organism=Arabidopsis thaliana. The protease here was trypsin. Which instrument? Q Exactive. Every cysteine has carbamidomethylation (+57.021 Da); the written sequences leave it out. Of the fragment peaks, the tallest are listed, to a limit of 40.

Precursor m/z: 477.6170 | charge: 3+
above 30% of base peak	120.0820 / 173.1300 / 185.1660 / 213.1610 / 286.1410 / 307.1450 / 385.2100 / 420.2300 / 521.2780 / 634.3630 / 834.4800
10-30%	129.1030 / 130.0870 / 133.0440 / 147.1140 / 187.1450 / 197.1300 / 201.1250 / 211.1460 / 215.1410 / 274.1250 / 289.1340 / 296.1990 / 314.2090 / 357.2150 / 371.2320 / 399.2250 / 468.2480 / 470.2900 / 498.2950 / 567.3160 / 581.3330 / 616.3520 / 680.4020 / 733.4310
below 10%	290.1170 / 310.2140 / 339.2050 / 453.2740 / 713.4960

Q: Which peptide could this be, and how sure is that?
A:
- VIGDLVTVLTLCK (99%)

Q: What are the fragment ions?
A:
- 147.1140: y1
- 307.1450: y2
- 420.2300: y3
- 521.2780: y4
- 634.3630: y5
- 733.4310: y6
- 834.4800: y7
- 581.3330: y10 2+
- 213.1610: b2
- 385.2100: b4
- 498.2950: b5
- 129.1030: y1-H2O
- 130.0870: y1-NH3
- 289.1340: y2-H2O
- 290.1170: y2-NH3
- 616.3520: y5-H2O
- 680.4020: b7-H2O
- 185.1660: a2
- 357.2150: a4
- 173.1300: internal VT-CO
- 187.1450: internal LT-CO
- 197.1300: internal LT-H2O
- 201.1250: internal VT
- 215.1410: internal LT
- 274.1250: internal LC
- 286.1410: internal IGD
- 296.1990: internal LVT-H2O
- 314.2090: internal LVT
- 399.2250: internal IGDL
- 133.0440: imm C(cam)

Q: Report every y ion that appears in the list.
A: y1, y2, y3, y4, y5, y6, y7 and y10.

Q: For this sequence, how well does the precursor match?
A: The calculated m/z is 477.6144, so the error is +5.4 ppm.

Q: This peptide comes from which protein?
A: Argininosuccinate lyase, chloroplastic (At5g10920, Q9LEU8), residues 355 to 367; number of other genes with the same peptide: 2.

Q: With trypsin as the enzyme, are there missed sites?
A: Count: 0.